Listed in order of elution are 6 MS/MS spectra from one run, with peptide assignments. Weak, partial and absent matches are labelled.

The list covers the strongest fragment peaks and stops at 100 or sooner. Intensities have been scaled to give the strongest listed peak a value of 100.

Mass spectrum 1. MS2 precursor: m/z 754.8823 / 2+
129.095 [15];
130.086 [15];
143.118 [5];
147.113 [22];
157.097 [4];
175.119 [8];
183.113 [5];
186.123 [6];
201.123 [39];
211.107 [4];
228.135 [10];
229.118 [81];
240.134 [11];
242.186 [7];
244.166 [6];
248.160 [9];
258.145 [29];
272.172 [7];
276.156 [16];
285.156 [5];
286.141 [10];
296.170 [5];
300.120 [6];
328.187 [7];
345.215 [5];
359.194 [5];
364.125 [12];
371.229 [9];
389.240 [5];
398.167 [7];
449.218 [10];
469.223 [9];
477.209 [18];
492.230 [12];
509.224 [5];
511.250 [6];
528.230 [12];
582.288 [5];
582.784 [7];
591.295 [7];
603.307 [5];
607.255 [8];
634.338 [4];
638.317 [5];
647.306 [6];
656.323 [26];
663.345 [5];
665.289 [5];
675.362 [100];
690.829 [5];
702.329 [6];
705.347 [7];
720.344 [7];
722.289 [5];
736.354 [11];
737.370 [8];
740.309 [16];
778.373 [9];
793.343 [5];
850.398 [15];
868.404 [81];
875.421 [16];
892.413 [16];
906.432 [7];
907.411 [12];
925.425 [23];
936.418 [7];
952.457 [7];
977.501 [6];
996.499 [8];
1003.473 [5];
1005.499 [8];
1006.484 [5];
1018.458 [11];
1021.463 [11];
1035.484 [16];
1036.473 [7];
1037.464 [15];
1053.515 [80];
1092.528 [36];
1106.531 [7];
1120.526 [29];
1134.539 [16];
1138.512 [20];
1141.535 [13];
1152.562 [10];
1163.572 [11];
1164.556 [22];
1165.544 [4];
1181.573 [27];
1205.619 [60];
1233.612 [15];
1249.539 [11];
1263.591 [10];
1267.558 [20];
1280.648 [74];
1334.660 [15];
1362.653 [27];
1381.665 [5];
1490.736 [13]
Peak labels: 147.113: y1 | 276.156: y2 | 389.240: y3 | 634.338: y6 | 868.404: y8 | 996.499: y9 | 1053.515: y10 | 1181.573: y11 | 591.295: y11^2 | 1280.648: y12 | 705.347: y13^2 | 229.118: b2 | 328.187: b3 | 875.421: b8 | 1120.526: b11 | 1233.612: b12 | 1362.653: b13 | 130.086: y1-NH3 | 258.145: y2-H2O | 371.229: y3-H2O | 850.398: y8-H2O | 1163.572: y11-H2O | 1164.556: y11-NH3 | 582.288: y11-H2O^2 | 582.784: y11-NH3^2 | 211.107: b2-H2O | 201.123: a2 | 1092.528: a11 | 1205.619: a12 | 1334.660: a13 | 186.123: int. GK | 228.135: int. VQ | 285.156: int. VQG | 359.194: int. SSAI
Possible sequences: {"VEVQGKPDSSAIEK, carrying a sodium ion in place of a proton (+21.982 Da) at an undetermined site": "probable, 90%"}
Measured neutral mass: 1507.750 Da

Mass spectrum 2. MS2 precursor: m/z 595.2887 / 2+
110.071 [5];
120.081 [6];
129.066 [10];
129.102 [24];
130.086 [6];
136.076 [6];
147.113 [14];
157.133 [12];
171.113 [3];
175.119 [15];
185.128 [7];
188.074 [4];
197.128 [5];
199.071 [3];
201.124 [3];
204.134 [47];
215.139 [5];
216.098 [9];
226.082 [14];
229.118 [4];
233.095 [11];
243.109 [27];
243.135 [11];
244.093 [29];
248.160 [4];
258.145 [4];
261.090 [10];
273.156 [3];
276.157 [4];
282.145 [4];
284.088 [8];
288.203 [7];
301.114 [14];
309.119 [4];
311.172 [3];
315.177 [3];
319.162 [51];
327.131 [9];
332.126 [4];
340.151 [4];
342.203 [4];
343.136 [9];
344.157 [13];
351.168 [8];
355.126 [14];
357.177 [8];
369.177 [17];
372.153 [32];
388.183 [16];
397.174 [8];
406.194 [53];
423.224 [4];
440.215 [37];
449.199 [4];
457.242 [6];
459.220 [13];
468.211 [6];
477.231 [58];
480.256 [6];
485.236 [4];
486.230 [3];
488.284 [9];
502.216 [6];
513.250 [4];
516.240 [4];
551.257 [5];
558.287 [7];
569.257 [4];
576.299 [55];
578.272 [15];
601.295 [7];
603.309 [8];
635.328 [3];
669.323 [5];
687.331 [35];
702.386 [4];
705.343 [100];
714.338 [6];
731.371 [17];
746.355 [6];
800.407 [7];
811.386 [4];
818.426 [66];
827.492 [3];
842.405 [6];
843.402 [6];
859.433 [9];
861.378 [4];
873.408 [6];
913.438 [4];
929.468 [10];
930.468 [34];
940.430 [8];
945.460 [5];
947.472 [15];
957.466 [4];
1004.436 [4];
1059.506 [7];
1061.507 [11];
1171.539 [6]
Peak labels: 147.113: y1 | 204.134: y2 | 319.162: y3 | 406.194: y4 | 477.231: y5 | 576.299: y6 | 705.343: y7 | 818.426: y8 | 947.472: y9 | 1061.507: y10 | 129.066: b2 | 243.109: b3 | 372.153: b4 | 485.236: b5 | 129.102: y1-H2O | 130.086: y1-NH3 | 388.183: y4-H2O | 459.220: y5-H2O | 558.287: y6-H2O | 687.331: y7-H2O | 800.407: y8-H2O | 929.468: y9-H2O | 551.257: y11-NH3^2 | 226.082: b3-NH3 | 355.126: b4-NH3 | 468.211: b5-NH3 | 344.157: a4 | 457.242: a5 | 171.113: int. VA | 201.124: int. EV-CO | 215.139: int. EI-CO | 216.098: int. NE-CO | 229.118: int. EV | 243.135: int. EI | 244.093: int. NE | 258.145: int. VAS | 301.114: int. GNE | 342.203: int. IEV | 357.177: int. NEI
Possible sequences: {"AGNEIEVASN[Deamidated]GK": "secure, 99%"}
Elemental formula: C48H80N14O21
Error: +0.5 ppm
Share of listed intensity explained: 64%
Measured neutral mass: 1188.563 Da

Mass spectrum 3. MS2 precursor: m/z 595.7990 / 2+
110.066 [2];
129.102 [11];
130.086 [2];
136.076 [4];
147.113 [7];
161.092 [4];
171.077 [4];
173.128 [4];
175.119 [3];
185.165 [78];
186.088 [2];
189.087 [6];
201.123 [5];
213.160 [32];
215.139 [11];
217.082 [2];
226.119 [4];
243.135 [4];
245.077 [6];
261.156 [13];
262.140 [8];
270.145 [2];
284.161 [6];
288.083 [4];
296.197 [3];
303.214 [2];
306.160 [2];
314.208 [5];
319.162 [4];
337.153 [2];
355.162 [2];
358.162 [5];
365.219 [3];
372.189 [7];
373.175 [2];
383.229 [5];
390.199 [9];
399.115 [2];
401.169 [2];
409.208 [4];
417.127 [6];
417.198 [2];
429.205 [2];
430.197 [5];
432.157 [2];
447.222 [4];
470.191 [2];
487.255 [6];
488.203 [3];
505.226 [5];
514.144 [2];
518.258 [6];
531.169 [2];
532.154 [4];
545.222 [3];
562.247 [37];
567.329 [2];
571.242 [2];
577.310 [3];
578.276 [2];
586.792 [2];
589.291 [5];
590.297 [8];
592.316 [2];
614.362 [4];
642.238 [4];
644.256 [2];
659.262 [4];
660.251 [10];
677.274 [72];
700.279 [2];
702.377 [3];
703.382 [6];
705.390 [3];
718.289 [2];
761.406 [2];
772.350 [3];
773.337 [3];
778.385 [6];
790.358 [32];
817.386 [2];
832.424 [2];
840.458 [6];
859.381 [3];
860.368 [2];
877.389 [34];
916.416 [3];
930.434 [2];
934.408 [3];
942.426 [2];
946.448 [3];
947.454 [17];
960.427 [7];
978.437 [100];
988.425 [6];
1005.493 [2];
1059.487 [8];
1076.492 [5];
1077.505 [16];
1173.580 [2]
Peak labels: 147.113: y1 | 261.156: y2 | 390.199: y3 | 505.226: y4 | 562.247: y5 | 677.274: y6 | 790.358: y7 | 877.389: y8 | 978.437: y9 | 1077.505: y10 | 213.160: b2 | 314.208: b3 | 930.434: b9 | 129.102: y1-H2O | 130.086: y1-NH3 | 372.189: y3-H2O | 373.175: y3-NH3 | 488.203: y4-NH3 | 545.222: y5-NH3 | 659.262: y6-H2O | 660.251: y6-NH3 | 772.350: y7-H2O | 773.337: y7-NH3 | 859.381: y8-H2O | 860.368: y8-NH3 | 430.197: y8-H2O^2 | 960.427: y9-H2O | 1059.487: y10-H2O | 296.197: b3-H2O | 383.229: b4-H2O | 185.165: a2 | 586.792: precursor-H2O^2 | 161.092: int. TS-CO | 171.077: int. TS-H2O | 173.128: int. VT-CO | 189.087: int. TS | 201.123: int. VT | 217.082: int. DE-CO | 245.077: int. DE | 288.083: int. N[Deamidated]GD | 401.169: int. LN[Deamidated]GD | 417.127: int. N[Deamidated]GDE | 417.198: int. TSLN[Deamidated]
Possible sequences: {"IVTSLN[Deamidated]GDENK": "secure, 99%"}
Elemental formula: C49H83N13O21
Error: +0.7 ppm
Share of listed intensity explained: 73%
Measured neutral mass: 1189.583 Da

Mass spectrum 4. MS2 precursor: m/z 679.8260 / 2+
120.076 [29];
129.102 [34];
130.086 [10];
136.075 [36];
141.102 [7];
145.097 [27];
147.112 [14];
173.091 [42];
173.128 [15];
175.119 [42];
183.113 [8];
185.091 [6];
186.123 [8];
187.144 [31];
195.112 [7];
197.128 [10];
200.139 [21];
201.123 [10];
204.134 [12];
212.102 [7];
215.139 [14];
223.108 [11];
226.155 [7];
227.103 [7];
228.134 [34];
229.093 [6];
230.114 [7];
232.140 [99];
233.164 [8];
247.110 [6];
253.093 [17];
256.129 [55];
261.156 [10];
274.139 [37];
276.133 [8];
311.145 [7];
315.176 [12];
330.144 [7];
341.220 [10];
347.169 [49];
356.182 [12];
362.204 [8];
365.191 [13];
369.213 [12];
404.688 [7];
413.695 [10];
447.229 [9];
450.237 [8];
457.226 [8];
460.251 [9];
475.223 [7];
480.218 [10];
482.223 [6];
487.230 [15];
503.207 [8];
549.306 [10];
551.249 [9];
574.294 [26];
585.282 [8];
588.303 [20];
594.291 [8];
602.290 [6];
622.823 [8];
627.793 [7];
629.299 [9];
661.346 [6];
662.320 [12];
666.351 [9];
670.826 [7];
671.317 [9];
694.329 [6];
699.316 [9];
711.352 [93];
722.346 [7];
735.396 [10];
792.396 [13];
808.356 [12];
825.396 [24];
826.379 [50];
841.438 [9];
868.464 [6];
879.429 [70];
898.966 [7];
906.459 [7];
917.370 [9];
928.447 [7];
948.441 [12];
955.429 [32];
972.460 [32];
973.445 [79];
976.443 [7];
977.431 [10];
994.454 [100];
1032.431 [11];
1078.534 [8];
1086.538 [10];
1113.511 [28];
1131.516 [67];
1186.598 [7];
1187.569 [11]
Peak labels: 175.119: y1 | 475.223: y4 | 588.303: y5 | 792.396: y7 | 879.429: y8 | 994.454: y9 | 1131.516: y10 | 228.134: b2 | 365.191: b3 | 480.218: b4 | 976.443: y9-H2O | 977.431: y9-NH3 | 1113.511: y10-H2O | 200.139: a2 | 670.826: precursor-H2O^2 | 671.317: precursor-NH3^2
Possible sequences: {"NLHN[Deamidated]SGFLANDR": "secure, 99%"}
Elemental formula: C57H87N19O20
Error: -0.0 ppm
Share of listed intensity explained: 25%
Measured neutral mass: 1357.637 Da

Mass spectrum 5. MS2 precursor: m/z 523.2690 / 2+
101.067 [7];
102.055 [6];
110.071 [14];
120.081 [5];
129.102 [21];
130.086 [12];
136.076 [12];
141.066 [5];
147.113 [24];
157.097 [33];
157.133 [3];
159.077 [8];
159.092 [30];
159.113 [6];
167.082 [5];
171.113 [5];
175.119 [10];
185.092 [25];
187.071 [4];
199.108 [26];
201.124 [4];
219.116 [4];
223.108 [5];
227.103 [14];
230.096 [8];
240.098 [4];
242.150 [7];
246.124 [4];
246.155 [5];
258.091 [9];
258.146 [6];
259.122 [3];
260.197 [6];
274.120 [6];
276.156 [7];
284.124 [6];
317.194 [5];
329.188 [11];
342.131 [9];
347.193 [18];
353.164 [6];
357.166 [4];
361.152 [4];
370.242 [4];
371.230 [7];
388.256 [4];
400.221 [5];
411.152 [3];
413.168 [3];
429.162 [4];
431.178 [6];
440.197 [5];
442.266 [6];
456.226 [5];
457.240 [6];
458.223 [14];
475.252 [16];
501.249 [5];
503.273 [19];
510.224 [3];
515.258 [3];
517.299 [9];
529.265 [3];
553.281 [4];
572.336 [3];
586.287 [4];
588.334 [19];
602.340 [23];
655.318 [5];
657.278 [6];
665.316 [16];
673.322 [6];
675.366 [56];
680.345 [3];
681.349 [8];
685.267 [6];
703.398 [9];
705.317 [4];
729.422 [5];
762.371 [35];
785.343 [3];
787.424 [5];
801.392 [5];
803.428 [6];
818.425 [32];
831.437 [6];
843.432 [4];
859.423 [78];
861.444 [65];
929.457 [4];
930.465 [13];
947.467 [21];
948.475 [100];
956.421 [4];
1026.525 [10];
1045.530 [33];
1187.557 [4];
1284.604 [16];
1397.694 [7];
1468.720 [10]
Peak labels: 147.113: y1 | 276.156: y2 | 347.193: y3 | 475.252: y4 | 588.334: y5 | 675.366: y6 | 861.444: y7 | 948.475: y8 | 185.092: b2 | 129.102: y1-H2O | 130.086: y1-NH3 | 258.146: y2-H2O | 457.240: y4-H2O | 458.223: y4-NH3 | 843.432: y7-H2O | 930.465: y8-H2O | 167.082: b2-H2O | 353.164: b3-H2O | 440.197: b4-H2O | 553.281: b5-H2O | 157.097: a2 | 1045.530: precursor | 201.124: int. SL | 242.150: int. LQ | 246.124: int. SW-CO | 274.120: int. SW | 361.152: int. SWS | 400.221: int. SLQA | 515.258: int. WSLQ | 102.055: imm E | 159.092: imm W
Possible sequences: {"PSWSLQAEK": "secure, 99%"}
Elemental formula: C47H72N12O15
Error: -0.5 ppm
Share of listed intensity explained: 47%
Measured neutral mass: 1044.523 Da

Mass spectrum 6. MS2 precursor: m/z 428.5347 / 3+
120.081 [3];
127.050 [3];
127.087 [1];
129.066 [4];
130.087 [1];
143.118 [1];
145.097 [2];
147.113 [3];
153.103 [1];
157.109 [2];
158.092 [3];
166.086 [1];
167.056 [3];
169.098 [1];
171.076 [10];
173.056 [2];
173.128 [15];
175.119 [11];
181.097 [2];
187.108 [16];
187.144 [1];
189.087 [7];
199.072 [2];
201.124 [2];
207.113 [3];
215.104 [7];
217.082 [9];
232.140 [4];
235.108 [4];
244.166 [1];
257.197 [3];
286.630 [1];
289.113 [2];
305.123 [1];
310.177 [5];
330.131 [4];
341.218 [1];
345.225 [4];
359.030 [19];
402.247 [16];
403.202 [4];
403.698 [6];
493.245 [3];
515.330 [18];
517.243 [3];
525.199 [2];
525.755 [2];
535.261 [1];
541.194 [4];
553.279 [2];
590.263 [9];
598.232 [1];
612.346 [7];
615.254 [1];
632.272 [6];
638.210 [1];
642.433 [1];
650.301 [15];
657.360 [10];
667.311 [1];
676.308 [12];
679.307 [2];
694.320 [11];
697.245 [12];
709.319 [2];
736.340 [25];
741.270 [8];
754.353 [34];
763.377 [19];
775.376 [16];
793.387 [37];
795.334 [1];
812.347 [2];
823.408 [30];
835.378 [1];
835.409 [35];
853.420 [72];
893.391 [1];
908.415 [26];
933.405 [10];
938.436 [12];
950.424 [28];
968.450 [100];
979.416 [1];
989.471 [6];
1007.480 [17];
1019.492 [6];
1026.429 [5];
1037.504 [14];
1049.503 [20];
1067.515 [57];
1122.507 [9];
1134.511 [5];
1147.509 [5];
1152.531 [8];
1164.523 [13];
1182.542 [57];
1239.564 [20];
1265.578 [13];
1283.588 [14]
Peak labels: no ion series assigned
Possible sequences: no reliable match
Measured neutral mass: 1282.582 Da

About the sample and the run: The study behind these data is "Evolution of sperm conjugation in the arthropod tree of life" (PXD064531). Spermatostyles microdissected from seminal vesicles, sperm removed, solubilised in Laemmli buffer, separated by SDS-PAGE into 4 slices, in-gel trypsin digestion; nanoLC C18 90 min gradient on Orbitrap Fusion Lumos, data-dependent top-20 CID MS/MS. The sample: organism: Cuerna striata; material: spermatostyles (pooled from several males); extract: SDS-PAGE gel slice, in-gel tryptic digest; fraction: gel slice 2. Enzymatic digestion was performed using trypsin. The mass spectrometer was Orbitrap Fusion Lumos.